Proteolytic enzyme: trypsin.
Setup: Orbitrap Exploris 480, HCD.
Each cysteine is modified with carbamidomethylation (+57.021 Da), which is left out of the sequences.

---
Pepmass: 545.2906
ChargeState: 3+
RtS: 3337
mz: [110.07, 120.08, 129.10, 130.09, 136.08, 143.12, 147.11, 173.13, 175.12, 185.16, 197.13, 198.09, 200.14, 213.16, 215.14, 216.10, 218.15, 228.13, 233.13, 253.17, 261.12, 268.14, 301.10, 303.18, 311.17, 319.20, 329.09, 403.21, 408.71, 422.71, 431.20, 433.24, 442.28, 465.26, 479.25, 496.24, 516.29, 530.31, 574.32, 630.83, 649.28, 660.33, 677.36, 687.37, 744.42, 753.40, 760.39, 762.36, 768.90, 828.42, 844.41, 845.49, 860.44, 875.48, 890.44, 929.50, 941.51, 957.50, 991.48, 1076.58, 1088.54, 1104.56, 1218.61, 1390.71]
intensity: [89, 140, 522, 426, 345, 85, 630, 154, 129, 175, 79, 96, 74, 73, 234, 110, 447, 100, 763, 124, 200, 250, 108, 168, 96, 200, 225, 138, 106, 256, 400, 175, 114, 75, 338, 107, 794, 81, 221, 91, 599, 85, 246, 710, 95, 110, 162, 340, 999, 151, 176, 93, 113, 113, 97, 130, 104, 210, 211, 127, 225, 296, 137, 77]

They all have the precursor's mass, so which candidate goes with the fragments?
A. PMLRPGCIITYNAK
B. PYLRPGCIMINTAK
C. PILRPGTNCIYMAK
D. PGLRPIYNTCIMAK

(B)
b and y ion matches: 3 for A, 16 for B, 3 for C and 3 for D.

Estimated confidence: 99%
Annotated peaks: 147.11 (y1), 218.15 (y2), 319.20 (y3), 433.24 (y4), 677.36 (y6), 1104.56 (y10), 630.83 (y11++), 687.37 (y12++), 768.90 (y13++), 261.12 (b2), 530.31 (b4), 844.41 (b7), 422.71 (b7++), 957.50 (b8), 479.25 (b8++), 1088.54 (b9), 129.10 (y1-H2O), 130.09 (y1-NH3), 200.14 (y2-H2O), 660.33 (y6-NH3), 760.39 (y13-NH3++), 233.13 (a2), 929.50 (a8), 198.09 (int NT-H2O), 216.10 (int NT), 228.13 (int IN), 136.08 (imm(Y))